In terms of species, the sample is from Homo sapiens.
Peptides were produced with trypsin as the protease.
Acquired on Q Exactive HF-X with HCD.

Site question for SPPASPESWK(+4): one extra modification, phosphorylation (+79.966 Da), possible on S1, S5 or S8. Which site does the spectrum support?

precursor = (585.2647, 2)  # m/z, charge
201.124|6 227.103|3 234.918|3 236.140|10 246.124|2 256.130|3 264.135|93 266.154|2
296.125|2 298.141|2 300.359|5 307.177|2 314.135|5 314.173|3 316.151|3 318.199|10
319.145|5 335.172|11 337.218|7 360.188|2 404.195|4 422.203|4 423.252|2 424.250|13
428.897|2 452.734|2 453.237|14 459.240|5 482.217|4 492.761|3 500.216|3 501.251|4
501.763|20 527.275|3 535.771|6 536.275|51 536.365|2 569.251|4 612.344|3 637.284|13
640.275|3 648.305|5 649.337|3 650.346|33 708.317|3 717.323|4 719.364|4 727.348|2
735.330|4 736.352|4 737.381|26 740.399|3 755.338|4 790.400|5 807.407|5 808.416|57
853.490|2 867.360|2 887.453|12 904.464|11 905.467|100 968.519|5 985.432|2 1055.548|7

S1 carries the modification: S(ph)PPASPESWK(+4). Compatible with y6 at 737.381, y7 at 808.416 and y8 at 905.467: S1. Not compatible: S5. Checked against y5 at 650.346, y7 at 808.416 and y8 at 905.467: S1 fits, no fit for S8.

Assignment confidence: 99%
Assignments: int(PE) at 227.103, int(PAS) at 256.130, b3-H3PO4 at 264.135, int(SPE-H2O) at 296.125, int(SPE) at 314.135, b4-H3PO4 at 335.172, y2 at 337.218, y6-H2O^2 at 360.188, b5-H3PO4 at 422.203, y3 at 424.250, y8^2 at 453.237, y9-H2O^2 at 492.761, int(PESW) at 500.216, y9^2 at 501.763, p-H3PO4^2 at 536.275, b7-H3PO4 at 648.305, y5 at 650.346, y6-H2O at 719.364, b8-H3PO4 at 735.330, y6 at 737.381, y7-H2O at 790.400, y7 at 808.416, y8-H2O at 887.453, y8 at 905.467